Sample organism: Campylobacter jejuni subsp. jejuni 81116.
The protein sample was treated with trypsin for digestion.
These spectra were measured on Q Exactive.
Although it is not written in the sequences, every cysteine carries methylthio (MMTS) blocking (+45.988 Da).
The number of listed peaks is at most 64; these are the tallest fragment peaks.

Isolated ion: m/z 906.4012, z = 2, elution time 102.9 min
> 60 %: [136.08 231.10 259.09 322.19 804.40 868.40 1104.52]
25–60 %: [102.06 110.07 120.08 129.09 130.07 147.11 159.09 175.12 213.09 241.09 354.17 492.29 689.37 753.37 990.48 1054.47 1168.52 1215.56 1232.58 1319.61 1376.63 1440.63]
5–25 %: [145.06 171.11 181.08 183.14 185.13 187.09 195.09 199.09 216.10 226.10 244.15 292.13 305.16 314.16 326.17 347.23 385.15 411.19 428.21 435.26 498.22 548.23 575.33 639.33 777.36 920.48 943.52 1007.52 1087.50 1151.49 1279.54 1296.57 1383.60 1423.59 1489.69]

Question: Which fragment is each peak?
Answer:
175.12 y(1)+
322.19 y(2)+
492.29 y(4)+
639.33 y(5)+
753.37 y(6)+
868.40 y(7)+
1054.47 y(8)+
1168.52 y(9)+
1296.57 y(10)+
1383.60 y(11)+
1440.63 y(12)+
777.36 y(13)++
259.09 b(2)+
305.16 y(2)-NH3+
575.33 y(5)-CH4SO+
689.37 y(6)-CH4SO+
804.40 y(7)-CH4SO+
990.48 y(8)-CH4SO+
1104.52 y(9)-CH4SO+
1151.49 y(9)-NH3+
1232.58 y(10)-CH4SO+
1279.54 y(10)-NH3+
1319.61 y(11)-CH4SO+
1376.63 y(12)-CH4SO+
1423.59 y(12)-NH3+
241.09 b(2)-H2O+
354.17 b(3)-H2O+
411.19 b(4)-H2O+
498.22 b(5)-H2O+
102.06 a(1)+
231.10 a(2)+
145.06 int. GS
216.10 int. SQ
120.08 Imm-F
159.09 Imm-W

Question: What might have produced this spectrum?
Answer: EELGSQNWDNM[Oxidation]GIFR
Match confidence: 99%
Next best: nothing close

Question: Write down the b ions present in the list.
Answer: b2.

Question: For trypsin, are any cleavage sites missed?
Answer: No missed cleavages.

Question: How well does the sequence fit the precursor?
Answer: The calculated value is m/z 906.4045, and the resulting error is -3.6 ppm.

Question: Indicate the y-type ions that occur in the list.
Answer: y1, y2, y4, y5, y6, y7, y8, y9, y10, y11, y12 and y13.